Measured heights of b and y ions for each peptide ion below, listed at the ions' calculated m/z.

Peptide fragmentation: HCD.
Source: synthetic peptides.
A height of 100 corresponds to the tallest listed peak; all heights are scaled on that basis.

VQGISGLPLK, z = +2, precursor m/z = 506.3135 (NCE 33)
147.113	26	y1
228.134	32	b2
260.197	7	y2
285.156	21	b3
357.250	100	y3
398.240	1	b4
456.779	2	y9^2
470.334	5	y4
527.355	14	y5
614.387	41	y6
727.471	9	y7
784.493	93	y8
912.551	7	y9

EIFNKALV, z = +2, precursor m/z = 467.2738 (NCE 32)
118.086	100	y1
231.170	25	y2
346.211	10	y6^2
430.302	35	y4
544.345	43	y5
632.340	9	b5
691.414	58	y6
703.377	32	b6
816.461	8	b7

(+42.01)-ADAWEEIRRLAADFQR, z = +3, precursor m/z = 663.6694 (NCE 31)
175.119	22	y1
229.082	13	b2
300.119	20	b3
303.178	2	y2
450.246	63	y3
486.198	8	b4
488.770	7	y8^2
565.273	3	y4
585.289	13	b9^2
615.241	3	b5
623.362	10	y10^2
636.310	7	y5
641.831	2	b10^2
687.884	5	y11^2
707.347	8	y6
712.868	3	b12^2
752.405	3	y12^2
770.381	100	b13^2
820.431	8	y7
843.915	8	b14^2
845.445	5	y13^2
907.945	22	b15^2

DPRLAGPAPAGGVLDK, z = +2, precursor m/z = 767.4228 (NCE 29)
147.113	3	y1
262.140	3	y2
375.224	3	y3
588.335	1	y6
636.857	3	b14^2
709.909	100	y15^2
756.425	2	y8
778.421	1	b8
1272.706	3	b14